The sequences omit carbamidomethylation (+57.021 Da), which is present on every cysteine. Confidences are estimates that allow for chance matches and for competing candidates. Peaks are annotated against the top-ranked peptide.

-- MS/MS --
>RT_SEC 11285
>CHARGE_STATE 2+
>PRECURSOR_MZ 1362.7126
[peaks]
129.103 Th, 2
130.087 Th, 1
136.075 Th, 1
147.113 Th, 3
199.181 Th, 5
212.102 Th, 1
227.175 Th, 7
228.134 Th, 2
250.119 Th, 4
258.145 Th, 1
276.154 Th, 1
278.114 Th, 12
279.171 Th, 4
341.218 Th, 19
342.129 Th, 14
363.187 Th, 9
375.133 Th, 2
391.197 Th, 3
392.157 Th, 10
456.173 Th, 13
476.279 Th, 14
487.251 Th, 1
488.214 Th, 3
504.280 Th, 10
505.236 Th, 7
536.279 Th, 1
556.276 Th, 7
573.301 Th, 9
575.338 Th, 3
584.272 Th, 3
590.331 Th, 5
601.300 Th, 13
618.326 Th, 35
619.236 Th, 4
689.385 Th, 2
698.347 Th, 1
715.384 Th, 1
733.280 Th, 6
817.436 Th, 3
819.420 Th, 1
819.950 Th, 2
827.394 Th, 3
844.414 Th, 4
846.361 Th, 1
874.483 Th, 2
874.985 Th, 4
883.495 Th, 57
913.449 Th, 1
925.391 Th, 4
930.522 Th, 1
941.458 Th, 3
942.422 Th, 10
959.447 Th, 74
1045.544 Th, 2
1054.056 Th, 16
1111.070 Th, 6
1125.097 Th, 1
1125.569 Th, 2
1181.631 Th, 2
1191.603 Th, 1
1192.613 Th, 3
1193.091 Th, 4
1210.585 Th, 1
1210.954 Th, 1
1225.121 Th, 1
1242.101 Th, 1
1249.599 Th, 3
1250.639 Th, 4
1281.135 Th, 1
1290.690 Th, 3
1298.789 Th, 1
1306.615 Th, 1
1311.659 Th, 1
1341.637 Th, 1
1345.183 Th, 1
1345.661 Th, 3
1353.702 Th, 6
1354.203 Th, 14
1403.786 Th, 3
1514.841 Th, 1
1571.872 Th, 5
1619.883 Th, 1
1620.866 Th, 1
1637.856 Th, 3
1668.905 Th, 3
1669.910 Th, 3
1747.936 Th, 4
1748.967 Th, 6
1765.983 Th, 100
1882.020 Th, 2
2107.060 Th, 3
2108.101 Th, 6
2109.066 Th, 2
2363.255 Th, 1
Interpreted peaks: 147.113 = y1, 276.154 = y2, 363.187 = y3, 476.279 = y4, 575.338 = y5, 689.385 = y6, 817.436 = y7, 930.522 = y8, 1298.789 = y11, 1514.841 = y13, 1571.872 = y14, 1668.905 = y15, 1765.983 = y16, 883.495 = y16++, 1054.056 = y19++, 1111.070 = y20++, 1192.613 = y21++, 227.175 = b2, 341.218 = b3, 504.280 = b4, 618.326 = b5, 715.384 = b6, 844.414 = b7, 959.447 = b8, 1210.585 = b11, 1125.097 = b20++, 1181.631 = b21++, 1225.121 = b22++, 129.103 = y1-H2O, 130.087 = y1-NH3, 258.145 = y2-H2O, 1747.936 = y16-H2O, 1748.967 = y16-NH3, 874.483 = y16-H2O++, 874.985 = y16-NH3++, 1045.544 = y19-NH3++, 487.251 = b4-NH3, 601.300 = b5-NH3, 698.347 = b6-NH3, 827.394 = b7-NH3, 942.422 = b8-NH3, 1281.135 = b23-NH3++, 199.181 = a2, 590.331 = a5, 1353.702 = precursor-H2O++, 1354.203 = precursor-NH3++, 212.102 = int(NP), 228.134 = int(LN), 250.119 = int(NY-CO), 278.114 = int(NY), 342.129 = int(PED), 391.197 = int(LNY), 392.157 = int(NYN), 456.173 = int(NPED), 136.075 = imm. Y, 1669.910 = y15 13C
Suggested sequence: LLNYNPEDPPGSEVLRIQNVLSEK
Estimated confidence: almost certain
Monoisotopic mass: 2723.4130 Da | Cleavages seen: 19 of 23 | Protein: Serum paraoxonase/lactonase 3 (PON3, Q15166) | Organism: Homo sapiens | Order not shown by the fragments: S12-E13, V14-R16

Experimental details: The sample originates from Homo sapiens. Recorded for this sample: method: Q Exactive, LC-MS/MS. The peptides result from digestion with trypsin. MS/MS fragmentation: HCD.